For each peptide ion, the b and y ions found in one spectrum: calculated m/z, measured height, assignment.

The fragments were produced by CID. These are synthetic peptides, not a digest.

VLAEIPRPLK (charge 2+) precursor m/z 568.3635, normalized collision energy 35
213.1598	11	b2
260.1969	1	y2
284.1969	6	b3
305.7054	1	y5 2+
357.2496	5	y3
362.2474	3	y6 2+
390.2423	1	b7 2+
413.2395	21	b4
426.7687	10	y7 2+
462.2873	46	y8 2+
495.3108	1	b9 2+
513.3508	4	y4
518.8293	26	y9 2+
526.3235	13	b5
610.4035	100	y5
623.3763	1	b6
723.4875	26	y6
779.4774	7	b7
852.5302	18	y7
876.5302	2	b8
923.5673	48	y8
989.6143	9	b9
1036.6514	1	y9

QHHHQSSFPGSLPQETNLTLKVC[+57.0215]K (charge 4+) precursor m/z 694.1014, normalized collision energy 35
203.6096	1	y3 2+
216.4685	1	y5 3+
223.4386	1	b5 3+
250.1510	1	y6 3+
252.4492	1	b6 3+
266.1248	1	b2
270.6249	1	b4 2+
307.1435	1	y2
324.1991	1	y5 2+
325.8600	2	y8 3+
330.4827	1	b8 3+
334.6542	1	b5 2+
362.8336	1	b9 3+
374.7229	1	y6 2+
378.1702	1	b6 2+
381.8408	1	b10 3+
402.5568	1	y10 3+
406.2119	1	y3
410.8515	1	b11 3+
421.6862	1	b7 2+
431.2650	1	y7 2+
445.2430	1	y11 3+
448.5462	1	b12 3+
477.5939	27	y12 3+
488.2864	2	y8 2+
495.2205	11	b8 2+
515.2886	1	y13 3+
523.5833	1	b14 3+
534.3068	2	y4
538.8102	4	y9 2+
540.2426	2	b4
543.7468	2	b9 2+
544.2993	2	y14 3+
563.3065	3	y15 3+
566.5975	1	b15 3+
572.2576	2	b10 2+
595.6573	58	y16 3+
600.2800	1	b16 3+
603.3315	4	y10 2+
638.2944	3	b17 3+
647.3909	2	y5
667.3608	6	y11 2+
668.3011	2	b5
672.3156	7	b12 2+
673.6909	7	y18 3+
675.9890	6	b18 3+
702.7015	1	y19 3+
709.6716	1	b19 3+
715.8872	33	y12 2+
745.3877	3	y20 3+
747.3663	1	b20 3+
748.4386	4	y6
755.3332	1	b6
772.4293	2	y13 2+
790.0646	1	b21 3+
791.0740	8	y21 3+
815.9453	2	y14 2+
823.0874	1	b22 3+
844.4560	12	y15 2+
861.5226	3	y7
876.4310	3	b23 3+
882.4466	3	y23 3+
892.9824	100	y16 2+
899.9164	1	b16 2+
956.9379	2	b17 2+
966.5166	7	y17 2+
975.5656	2	y8
989.4337	4	b8
1013.4799	1	b18 2+
1053.5486	6	y19 2+
1076.6133	1	y9
1086.4865	1	b9
1120.5458	1	b20 2+
1143.5078	1	b10
1184.5933	1	b21 2+
1205.6559	1	y10
1230.5399	1	b11
1254.6368	1	y22 2+
1314.1428	1	b23 2+
1343.6239	1	b12
1430.7672	1	y12
1543.8512	1	y13

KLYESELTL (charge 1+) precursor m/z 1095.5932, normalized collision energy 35
346.2336	1	y3
405.2496	2	b3
475.2762	1	y4
534.2922	6	b4
562.3083	1	y5
621.3243	7	b5
691.3509	1	y6
750.3668	25	b6
854.4142	5	y7
863.4509	100	b7
964.4986	96	b8
967.4982	1	y8

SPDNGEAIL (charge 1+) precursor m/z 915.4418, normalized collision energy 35
300.1190	1	b3
316.2231	1	y3
414.1619	4	b4
445.2657	1	y4
471.1834	3	b5
502.2871	1	y5
600.2260	20	b6
616.3301	2	y6
671.2631	27	b7
731.3570	3	y7
784.3472	100	b8
828.4098	1	y8

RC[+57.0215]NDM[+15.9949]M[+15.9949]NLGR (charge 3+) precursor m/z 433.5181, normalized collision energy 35
159.0732	4	b2 2+
173.1159	3	y3 2+
175.1190	17	y1
216.0946	4	b3 2+
230.1373	5	y4 2+
232.1404	82	y2
273.6081	7	b4 2+
303.6550	18	y5 2+
317.1390	8	b2
345.2245	49	y3
347.1258	36	b5 2+
377.1727	56	y6 2+
420.6435	100	b6 2+
431.1820	1	b3
434.6862	1	y7 2+
459.2674	84	y4
477.6649	27	b7 2+
491.7077	8	y8 2+
534.2070	83	b8 2+
546.2089	28	b4
562.7177	13	b9 2+
571.7230	7	y9 2+
606.3028	44	y5
693.2443	17	b5
753.3382	1	y6
840.2797	1	b6
954.3226	1	b7